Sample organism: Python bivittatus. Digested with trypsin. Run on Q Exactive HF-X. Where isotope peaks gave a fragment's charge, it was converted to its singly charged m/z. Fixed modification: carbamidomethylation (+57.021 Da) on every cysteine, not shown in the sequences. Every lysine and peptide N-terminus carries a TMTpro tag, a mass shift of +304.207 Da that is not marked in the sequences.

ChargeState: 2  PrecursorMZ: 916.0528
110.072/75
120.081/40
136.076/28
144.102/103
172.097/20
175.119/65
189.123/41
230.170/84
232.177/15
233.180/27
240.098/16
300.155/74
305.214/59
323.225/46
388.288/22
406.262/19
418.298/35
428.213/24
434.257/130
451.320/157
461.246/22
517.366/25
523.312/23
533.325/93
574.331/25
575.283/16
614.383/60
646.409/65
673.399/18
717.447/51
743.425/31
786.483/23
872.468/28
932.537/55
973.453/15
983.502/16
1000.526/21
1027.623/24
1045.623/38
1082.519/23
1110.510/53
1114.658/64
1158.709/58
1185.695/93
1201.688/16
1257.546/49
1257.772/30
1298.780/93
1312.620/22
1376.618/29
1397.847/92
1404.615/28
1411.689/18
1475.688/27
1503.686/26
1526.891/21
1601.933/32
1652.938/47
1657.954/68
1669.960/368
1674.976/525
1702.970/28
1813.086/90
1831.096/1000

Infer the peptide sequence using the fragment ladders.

Since the precursor at m/z 916.0528 has charge 2+, its neutral mass is 1830.091 Da.

y ions: C-terminus first, starting mass water plus a proton (19.018):
y1 175.119: +156.101 = R
y(n) 461.246: +286.127 = residues left unassigned
y(n) 574.331: +113.085 = L/I
y(n) 673.399: +99.068 = V
y(n) 786.483: +113.084 = L/I
y(n) 1027.623: +241.140 = a gap that could be L/I + Q
y(n) 1114.658: +87.035 = S
y(n) 1185.695: +71.037 = A
y(n) 1298.780: +113.085 = L/I
y(n) 1397.847: +99.067 = V
Step from the final y ion to the whole peptide (MH+): 433.25 = E with the terminal +304.21

b fragments, read from the N-terminus, starting with one proton (1.007):
b1 434.257: +433.250 = E with the terminal +304.21
b2 533.325: +99.068 = V
b3 646.409: +113.084 = L/I
b4 717.447: +71.038 = A
b6 932.537: +215.090 = a gap that could be N + T, or Q + S
b7 1045.623: +113.086 = L/I
b8 1158.709: +113.086 = L/I
b9 1257.772: +99.063 = V

b 932.537 plus y 1027.623 differs from the neutral mass plus two protons by 128.05 = Q

What the steps support is EVLASQLLVL<286.127>R; they leave the rest open. L is written for L/I.

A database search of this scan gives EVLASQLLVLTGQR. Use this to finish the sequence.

TGQ weighs 286.128, for the gap of 286.127.
Calculated mass 1830.090 Da; observed 1830.091 Da.

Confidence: 99%
Annotated peaks: y1 (175.119) | y4 (461.246) | y5 (574.331) | y6 (673.399) | y7 (786.483) | y9 (1027.623) | y10 (1114.658) | y11 (1185.695) | y12 (1298.780) | y13 (1397.847) | b1 (434.257) | b2 (533.325) | b3 (646.409) | b4 (717.447) | b6 (932.537) | b7 (1045.623) | b8 (1158.709) | b9 (1257.772) | a1 (406.262) | p (1831.096) | whole tag (305.214)